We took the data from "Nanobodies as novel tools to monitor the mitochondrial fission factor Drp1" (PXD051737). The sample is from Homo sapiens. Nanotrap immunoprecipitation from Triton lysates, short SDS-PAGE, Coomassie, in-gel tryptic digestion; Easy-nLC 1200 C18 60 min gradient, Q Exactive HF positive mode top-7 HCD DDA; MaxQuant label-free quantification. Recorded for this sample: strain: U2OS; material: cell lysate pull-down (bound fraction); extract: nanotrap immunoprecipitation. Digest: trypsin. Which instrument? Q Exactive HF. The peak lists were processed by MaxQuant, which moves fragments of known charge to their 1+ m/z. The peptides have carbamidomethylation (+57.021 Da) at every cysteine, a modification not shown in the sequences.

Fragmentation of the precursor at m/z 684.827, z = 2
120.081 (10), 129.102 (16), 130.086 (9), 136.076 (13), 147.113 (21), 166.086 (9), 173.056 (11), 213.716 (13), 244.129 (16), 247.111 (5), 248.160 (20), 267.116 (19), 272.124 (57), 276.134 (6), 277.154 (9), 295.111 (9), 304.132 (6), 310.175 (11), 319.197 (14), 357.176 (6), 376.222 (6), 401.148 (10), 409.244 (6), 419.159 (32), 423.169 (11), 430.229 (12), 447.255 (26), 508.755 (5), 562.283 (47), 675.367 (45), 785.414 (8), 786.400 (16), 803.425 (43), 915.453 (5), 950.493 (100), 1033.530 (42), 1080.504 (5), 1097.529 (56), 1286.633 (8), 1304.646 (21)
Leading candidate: DGVM(ox)FQIDQATK
Estimated probability: 0.99
Mods: oxidation on M4
Molecular formula: C58H93N15O21S
Calculated monoisotopic mass: 1367.6391 Da
Explained intensity: 86%
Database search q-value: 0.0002
Matched peaks: {"y8": 950.493, "b3": 272.124, "y9": 1097.529, "y5": 562.283, "y6": 675.367, "y7": 803.425, "y9-CH4SO": 1033.530, "b4": 419.159, "y4": 447.255, "y1": 147.113, "y2": 248.160, "internal M(ox)F-CO": 267.116, "a3": 244.129, "y7-NH3": 786.400, "y1-H2O": 129.102, "y3": 319.197, "y4-NH3": 430.229, "b2": 173.056, "internal M(ox)FQ": 423.169, "Imm-F": 120.081, "b4-H2O": 401.148, "y1-NH3": 130.086, "internal M(ox)F": 295.111, "y7-H2O": 785.414, "internal GVM(ox)": 304.132, "internal FQ": 276.134, "internal QID": 357.176, "y9-NH3": 1080.504, "internal VM(ox)": 247.111}